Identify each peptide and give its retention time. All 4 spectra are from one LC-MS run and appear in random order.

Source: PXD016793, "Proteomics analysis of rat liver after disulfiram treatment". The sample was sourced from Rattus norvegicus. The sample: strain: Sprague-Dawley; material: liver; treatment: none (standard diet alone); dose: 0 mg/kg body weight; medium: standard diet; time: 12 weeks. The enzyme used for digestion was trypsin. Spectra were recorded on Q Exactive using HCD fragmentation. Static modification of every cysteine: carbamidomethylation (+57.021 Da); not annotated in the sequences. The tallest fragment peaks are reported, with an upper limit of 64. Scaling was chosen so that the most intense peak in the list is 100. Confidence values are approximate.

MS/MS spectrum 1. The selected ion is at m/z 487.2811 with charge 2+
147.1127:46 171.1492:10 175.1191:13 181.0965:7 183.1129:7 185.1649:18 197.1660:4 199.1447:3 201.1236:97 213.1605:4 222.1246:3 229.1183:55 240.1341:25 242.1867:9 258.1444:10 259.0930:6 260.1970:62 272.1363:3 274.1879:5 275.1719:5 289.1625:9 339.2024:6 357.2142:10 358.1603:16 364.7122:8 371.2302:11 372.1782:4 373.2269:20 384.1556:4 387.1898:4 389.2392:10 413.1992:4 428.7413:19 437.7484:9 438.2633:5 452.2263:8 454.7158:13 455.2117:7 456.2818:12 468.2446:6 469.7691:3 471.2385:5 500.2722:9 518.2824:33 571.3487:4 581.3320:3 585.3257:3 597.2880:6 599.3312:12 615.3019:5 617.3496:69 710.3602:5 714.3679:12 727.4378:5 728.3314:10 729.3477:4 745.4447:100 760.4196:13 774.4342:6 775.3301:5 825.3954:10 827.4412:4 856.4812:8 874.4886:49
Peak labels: [(147.11, "y1"), (260.20, "y2"), (389.24, "y3"), (518.28, "y4"), (617.35, "y5"), (745.44, "y6"), (373.23, "y6^2"), (874.49, "y7"), (437.75, "y7^2"), (229.12, "b2"), (357.21, "b3"), (456.28, "b4"), (585.33, "b5"), (714.37, "b6"), (242.19, "y2-H2O"), (371.23, "y3-H2O"), (500.27, "y4-H2O"), (727.44, "y6-H2O"), (364.71, "y6-NH3^2"), (856.48, "y7-H2O"), (428.74, "y7-H2O^2"), (339.20, "b3-H2O"), (201.12, "a2"), (240.13, "internal EK-H2O"), (258.14, "internal EK"), (259.09, "internal EE"), (358.16, "internal VEE"), (372.18, "internal EEL")]
Best hit: VEKVEELK (99%)
Recorded at 61.1 min

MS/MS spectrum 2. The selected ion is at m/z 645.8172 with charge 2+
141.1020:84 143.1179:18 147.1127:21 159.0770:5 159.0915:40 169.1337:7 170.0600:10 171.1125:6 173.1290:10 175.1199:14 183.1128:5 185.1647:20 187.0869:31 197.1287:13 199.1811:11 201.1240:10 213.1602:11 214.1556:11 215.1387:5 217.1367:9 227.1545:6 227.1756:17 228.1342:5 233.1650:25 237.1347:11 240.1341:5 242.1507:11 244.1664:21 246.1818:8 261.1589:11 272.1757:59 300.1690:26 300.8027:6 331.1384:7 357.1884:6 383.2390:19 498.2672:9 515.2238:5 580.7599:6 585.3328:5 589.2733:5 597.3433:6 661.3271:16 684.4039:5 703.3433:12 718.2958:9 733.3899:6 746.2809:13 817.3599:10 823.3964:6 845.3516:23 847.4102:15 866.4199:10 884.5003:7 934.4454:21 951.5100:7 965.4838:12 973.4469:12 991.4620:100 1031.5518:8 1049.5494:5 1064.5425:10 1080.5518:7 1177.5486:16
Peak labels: [(147.11, "y1"), (246.18, "y2"), (383.24, "y3"), (498.27, "y4"), (661.33, "y5"), (847.41, "y6"), (934.45, "y7"), (991.46, "y8"), (1177.55, "y9"), (589.27, "y9^2"), (300.17, "b2"), (357.19, "b3"), (973.45, "y8-H2O"), (580.76, "y9-NH3^2"), (272.18, "a2"), (331.14, "internal WGS"), (515.22, "internal YDHV"), (159.09, "W immonium")]
Best hit: LWGSWYDHVK (99%)
Recorded at 99.8 min

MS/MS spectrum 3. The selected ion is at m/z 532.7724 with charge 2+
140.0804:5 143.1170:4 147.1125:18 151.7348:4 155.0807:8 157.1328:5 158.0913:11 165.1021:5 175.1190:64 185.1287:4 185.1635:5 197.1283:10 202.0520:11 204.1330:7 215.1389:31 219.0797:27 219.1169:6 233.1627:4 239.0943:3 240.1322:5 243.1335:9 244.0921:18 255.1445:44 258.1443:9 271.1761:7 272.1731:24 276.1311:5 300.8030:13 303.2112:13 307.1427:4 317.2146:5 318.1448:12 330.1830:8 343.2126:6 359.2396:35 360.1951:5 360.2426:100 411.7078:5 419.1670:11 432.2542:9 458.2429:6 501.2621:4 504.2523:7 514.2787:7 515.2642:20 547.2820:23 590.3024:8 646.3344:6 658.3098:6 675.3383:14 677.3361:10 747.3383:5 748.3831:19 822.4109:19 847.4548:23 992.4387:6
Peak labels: [(175.12, "y1"), (303.21, "y2"), (432.25, "y3"), (547.28, "y4"), (675.34, "y5"), (822.41, "y6"), (411.71, "y6^2"), (243.13, "b2"), (158.09, "y1-NH3"), (658.31, "y5-NH3"), (215.14, "a2")]
Best hit: EIFQN[Deamidated]EKR (98%)
Recorded at 36.2 min

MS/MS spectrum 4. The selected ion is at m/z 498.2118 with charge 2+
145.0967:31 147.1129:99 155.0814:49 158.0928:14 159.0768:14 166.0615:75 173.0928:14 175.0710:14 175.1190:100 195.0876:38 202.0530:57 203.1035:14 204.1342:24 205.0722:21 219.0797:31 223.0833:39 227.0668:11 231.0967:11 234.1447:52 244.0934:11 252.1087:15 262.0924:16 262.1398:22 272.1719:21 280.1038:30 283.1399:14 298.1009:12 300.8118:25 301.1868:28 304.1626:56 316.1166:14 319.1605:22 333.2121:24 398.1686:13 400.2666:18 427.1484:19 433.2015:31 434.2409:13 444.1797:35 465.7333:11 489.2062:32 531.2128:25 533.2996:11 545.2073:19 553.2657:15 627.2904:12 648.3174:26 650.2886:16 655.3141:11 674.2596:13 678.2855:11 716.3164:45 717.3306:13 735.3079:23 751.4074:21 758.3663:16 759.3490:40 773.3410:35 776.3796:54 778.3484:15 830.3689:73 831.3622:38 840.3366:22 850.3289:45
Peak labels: [(175.12, "y1"), (304.16, "y2"), (433.20, "y3"), (716.32, "y6"), (773.34, "y7"), (830.37, "y8"), (166.06, "b1"), (223.08, "b2"), (280.10, "b3"), (158.09, "y1-NH3"), (531.21, "y4-NH3"), (205.07, "b2-H2O"), (262.09, "b3-H2O"), (545.21, "b6-H2O"), (674.26, "b7-H2O"), (195.09, "a2"), (252.11, "a3"), (489.21, "precursor-H2O^2"), (283.14, "internal GGPA"), (298.10, "internal ADE-H2O"), (316.12, "internal ADE")]
Best hit: [Formyl]-HGGPADEER (90%)
Recorded at 24.1 min